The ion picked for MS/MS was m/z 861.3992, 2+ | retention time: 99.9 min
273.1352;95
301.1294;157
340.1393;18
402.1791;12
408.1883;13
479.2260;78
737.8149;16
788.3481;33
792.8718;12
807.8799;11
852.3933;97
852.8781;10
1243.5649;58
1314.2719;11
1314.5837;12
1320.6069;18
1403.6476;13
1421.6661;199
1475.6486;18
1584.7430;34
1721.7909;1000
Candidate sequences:
* HYTSTGVREPDAC(cam)TK (99%)
Chemical formula: C71H112N22O26S
Calculated mass: 1720.7839 Da
Precursor error: -0.0 ppm
Share of listed intensity explained: 97%
Precursor neutral mass: 1720.784 Da
Matched peaks: 408.1883 (y3+) | 479.2260 (y4+) | 1320.6069 (y12+) | 1421.6661 (y13+) | 1584.7430 (y14+) | 792.8718 (y14++) | 301.1294 (b2+) | 402.1791 (b3+) | 1243.5649 (b11+) | 1314.5837 (b12+) | 737.8149 (b13++) | 788.3481 (b14++) | 1403.6476 (y13-H2O+) | 273.1352 (a2+) | 852.3933 (p-H2O++) | 852.8781 (p-NH3++) | 1721.7909 (p+)

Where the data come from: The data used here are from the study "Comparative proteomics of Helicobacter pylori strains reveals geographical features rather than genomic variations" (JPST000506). Sample details: organism: Helicobacter pylori. Proteins were proteolysed with trypsin.